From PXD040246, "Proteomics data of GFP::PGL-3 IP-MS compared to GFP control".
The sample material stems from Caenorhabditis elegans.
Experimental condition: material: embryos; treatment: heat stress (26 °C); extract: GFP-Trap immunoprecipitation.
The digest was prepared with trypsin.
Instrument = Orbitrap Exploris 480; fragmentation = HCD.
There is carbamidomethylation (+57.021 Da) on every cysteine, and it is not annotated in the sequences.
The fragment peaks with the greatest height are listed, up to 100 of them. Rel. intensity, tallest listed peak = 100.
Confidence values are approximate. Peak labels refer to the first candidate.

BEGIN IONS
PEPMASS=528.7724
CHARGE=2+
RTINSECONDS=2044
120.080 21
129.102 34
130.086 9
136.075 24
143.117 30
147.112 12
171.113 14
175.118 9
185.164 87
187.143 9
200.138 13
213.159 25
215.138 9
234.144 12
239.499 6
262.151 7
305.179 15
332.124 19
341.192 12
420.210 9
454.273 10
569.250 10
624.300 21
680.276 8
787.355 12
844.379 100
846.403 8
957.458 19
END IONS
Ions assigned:
| m/z | ion |
|---|---|
| 120.080 | imm. F |
| 129.102 | y_1-H2O |
| 130.086 | y_1-NH3 |
| 136.075 | imm. Y |
| 143.117 | int. LG-CO |
| 147.112 | y_1 |
| 171.113 | int. LG |
| 185.164 | a_2 |
| 213.159 | b_2 |
| 234.144 | y_2 |
| 305.179 | y_3 |
| 420.210 | y_4 |
| 624.300 | y_6 |
| 787.355 | y_7 |
| 844.379 | y_8 |
| 957.458 | y_9 |
Best hit: VLGYGFDASK (prob. 99%)
PTMs: none
Molecular formula: C49H73N11O15
Explained intensity: 79%
Bonds covered: 8 of 9
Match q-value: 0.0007
Taxon: Caenorhabditis elegans
Stretches of unproven order: G5-F6